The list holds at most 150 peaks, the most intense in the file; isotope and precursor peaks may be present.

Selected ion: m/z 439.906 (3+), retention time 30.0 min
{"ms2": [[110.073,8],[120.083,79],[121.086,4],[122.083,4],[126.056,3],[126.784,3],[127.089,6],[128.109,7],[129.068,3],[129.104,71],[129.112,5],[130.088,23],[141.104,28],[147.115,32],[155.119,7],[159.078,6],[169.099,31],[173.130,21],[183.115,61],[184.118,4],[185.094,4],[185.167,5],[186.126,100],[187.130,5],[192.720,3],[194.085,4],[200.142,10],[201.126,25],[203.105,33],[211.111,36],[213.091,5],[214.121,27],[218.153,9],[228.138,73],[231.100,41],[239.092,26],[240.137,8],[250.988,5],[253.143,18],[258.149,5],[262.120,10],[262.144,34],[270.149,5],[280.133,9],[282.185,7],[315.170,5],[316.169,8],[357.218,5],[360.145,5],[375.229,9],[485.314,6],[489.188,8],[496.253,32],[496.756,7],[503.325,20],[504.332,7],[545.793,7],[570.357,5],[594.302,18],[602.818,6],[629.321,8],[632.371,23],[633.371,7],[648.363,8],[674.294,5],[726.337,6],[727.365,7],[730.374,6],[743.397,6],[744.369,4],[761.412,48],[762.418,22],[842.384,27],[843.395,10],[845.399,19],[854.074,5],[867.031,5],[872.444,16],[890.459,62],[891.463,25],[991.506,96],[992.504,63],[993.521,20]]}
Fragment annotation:
y1 147.12
y2 262.14
y3 375.23
y4 503.33
y5 632.37
y6 761.41
y7 890.46
y8 991.51
y8^2+ 496.25
y9^2+ 545.79
y10^2+ 602.82
b2 228.14
y1-H2O 129.10
y1-NH3 130.09
y3-H2O 357.22
y4-H2O 485.31
y6-H2O 743.40
y7-H2O 872.44
y10-NH3^2+ 594.30
b2-NH3 211.11
a2 200.14
int. VT-CO 173.13
int. VT-H2O 183.12
int. NV-CO 186.13
int. VT 201.13
int. TE-CO 203.11
int. TE-H2O 213.09
int. NV 214.12
int. TE 231.10
int. EK-H2O 240.14
int. EK 258.15
int. NVT 315.17
int. TEQ(deam) 360.15
int. TEQ(deam)E 489.19
int. VT-H2O 13C 184.12
int. NV-CO 13C 187.13
y8^2+ 13C 496.76
y4 13C 504.33
y5 13C 633.37
y6 13C 762.42
y7 13C 891.46
y8 13C 992.50
Ranking:
1. LNVTEQ(deam)EKIDK: 0.99
Modified residues: deamidation on Q6; Formula: C56H96N14O22; Monoisotopic mass: 1316.6824 Da; Matched intensity: 72%; From protein: Alpha-enolase (ENO1, P06733); Species: Homo sapiens; Stretches of unproven order: none

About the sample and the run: The specimen is from Homo sapiens. Protein digestion was performed with trypsin. Fragmentation by HCD.